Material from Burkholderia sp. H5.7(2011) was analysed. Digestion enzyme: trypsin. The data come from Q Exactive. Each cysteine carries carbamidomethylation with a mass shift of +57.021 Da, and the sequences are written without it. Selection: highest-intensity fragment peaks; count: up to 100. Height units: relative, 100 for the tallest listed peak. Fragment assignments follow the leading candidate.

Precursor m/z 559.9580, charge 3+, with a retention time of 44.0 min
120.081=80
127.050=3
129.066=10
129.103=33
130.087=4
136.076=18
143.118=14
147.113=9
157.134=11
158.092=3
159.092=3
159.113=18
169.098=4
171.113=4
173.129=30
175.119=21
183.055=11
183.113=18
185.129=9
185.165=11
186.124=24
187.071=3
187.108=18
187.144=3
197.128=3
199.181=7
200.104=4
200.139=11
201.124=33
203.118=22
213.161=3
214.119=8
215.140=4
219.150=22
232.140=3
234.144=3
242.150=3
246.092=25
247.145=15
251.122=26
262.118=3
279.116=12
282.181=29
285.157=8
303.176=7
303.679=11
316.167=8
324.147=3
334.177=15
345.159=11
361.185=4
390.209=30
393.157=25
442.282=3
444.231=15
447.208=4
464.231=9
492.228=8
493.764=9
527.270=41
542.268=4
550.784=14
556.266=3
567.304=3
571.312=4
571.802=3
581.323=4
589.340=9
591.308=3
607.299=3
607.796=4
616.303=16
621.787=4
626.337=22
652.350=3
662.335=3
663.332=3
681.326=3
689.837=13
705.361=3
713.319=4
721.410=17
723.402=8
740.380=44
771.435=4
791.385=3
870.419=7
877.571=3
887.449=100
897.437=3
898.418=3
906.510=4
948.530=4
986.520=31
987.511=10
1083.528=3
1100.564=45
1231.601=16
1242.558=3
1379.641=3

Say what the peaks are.
120.081 = immonium F; 158.092 = y1-NH3; 159.113 = SV-CO internal; 169.098 = SV-H2O internal; 173.129 = a2; 175.119 = y1; 183.113 = b2-H2O; 186.124 = NV-CO internal; 187.108 = SV internal; 201.124 = b2; 214.119 = NV internal; 219.150 = VF-CO internal; 246.092 = MN internal; 247.145 = VF internal; 251.122 = FM-CO internal; 262.118 = FN internal; 279.116 = FM internal; 282.181 = b3-H2O; 303.176 = y2; 316.167 = SVF-H2O internal; 334.177 = SVF internal; 345.159 = MNV internal; 361.185 = NVF internal; 390.209 = y3; 393.157 = FMN internal; 444.231 = y7++; 492.228 = VFMN internal; 493.764 = y8++; 527.270 = y4; 542.268 = y9-NH3++; 550.784 = y9++; 607.299 = y10-H2O++; 607.796 = y10-NH3++; 616.303 = y10++; 626.337 = y5; 681.326 = y11-NH3++; 689.837 = y11++; 740.380 = y6; 870.419 = y7-NH3; 887.449 = y7; 986.520 = y8; 1083.528 = y9-NH3; 1100.564 = y9; 1231.601 = y10

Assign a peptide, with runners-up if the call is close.
ISVFMNVFNVHSQR [99%]

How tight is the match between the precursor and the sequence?
By calculation the m/z is 559.9558, which means an error of +3.9 ppm.

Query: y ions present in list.
y1, y2, y3, y4, y5, y6, y7, y8, y9, y10 and y11.

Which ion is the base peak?
That peak, m/z 887.449, is y7: the last 7 residues (FNVHSQR), charge 1+.

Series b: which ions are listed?
b2.